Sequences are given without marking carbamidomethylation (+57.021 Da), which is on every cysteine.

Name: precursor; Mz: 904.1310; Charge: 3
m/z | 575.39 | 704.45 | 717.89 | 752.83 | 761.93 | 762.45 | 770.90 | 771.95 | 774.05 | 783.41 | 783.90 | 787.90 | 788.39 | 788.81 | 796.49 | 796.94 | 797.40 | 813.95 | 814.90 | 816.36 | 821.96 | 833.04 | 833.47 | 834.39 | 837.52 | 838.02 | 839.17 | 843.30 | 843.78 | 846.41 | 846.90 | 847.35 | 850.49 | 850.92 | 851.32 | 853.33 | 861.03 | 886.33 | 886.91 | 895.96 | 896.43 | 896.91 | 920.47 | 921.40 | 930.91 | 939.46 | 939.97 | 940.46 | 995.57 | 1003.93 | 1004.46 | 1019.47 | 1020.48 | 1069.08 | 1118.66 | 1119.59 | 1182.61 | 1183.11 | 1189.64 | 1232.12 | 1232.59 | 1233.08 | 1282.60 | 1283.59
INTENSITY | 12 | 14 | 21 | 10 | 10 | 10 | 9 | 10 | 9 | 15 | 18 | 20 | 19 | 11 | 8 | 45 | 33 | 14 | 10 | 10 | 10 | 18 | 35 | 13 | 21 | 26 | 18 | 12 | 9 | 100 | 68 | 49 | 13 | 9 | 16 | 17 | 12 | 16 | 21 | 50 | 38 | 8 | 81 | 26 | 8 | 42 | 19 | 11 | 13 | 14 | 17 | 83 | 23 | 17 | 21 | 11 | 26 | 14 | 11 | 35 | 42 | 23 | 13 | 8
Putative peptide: VPGLLHHLASMDYSAVVSEEDLVTK - 99%
Modified residues: none | Precursor error: +1.0 ppm | Intensity explained: 49% | Backbone bonds with an ion: 11 of 24 | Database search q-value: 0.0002
Fragment assignments: 575.39 -> y5 | 704.45 -> y6 | 833.47 -> y7 | 920.47 -> y8 | 1019.47 -> y9 | 1118.66 -> y10 | 1189.64 -> y11 | 717.89 -> b13++ | 796.94 -> b15++ | 846.41 -> b16++ | 895.96 -> b17++ | 939.46 -> b18++ | 1003.93 -> b19++ | 1182.61 -> b22++ | 1232.59 -> b23++ | 1282.60 -> b24++ | 886.91 -> y16++ or b17-H2O++ | 834.39 -> y7 M+1 | 921.40 -> y8 M+1 | 1020.48 -> y9 M+1 | 1119.59 -> y10 M+1

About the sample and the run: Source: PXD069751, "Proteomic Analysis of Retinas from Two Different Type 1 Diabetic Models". The sample analysed here came from Mus musculus. Conditions of this sample: material: retina. The protein sample was treated with trypsin for digestion. Acquired on Orbitrap Eclipse with CID. Fragment m/z values are accurate only to about 0.5.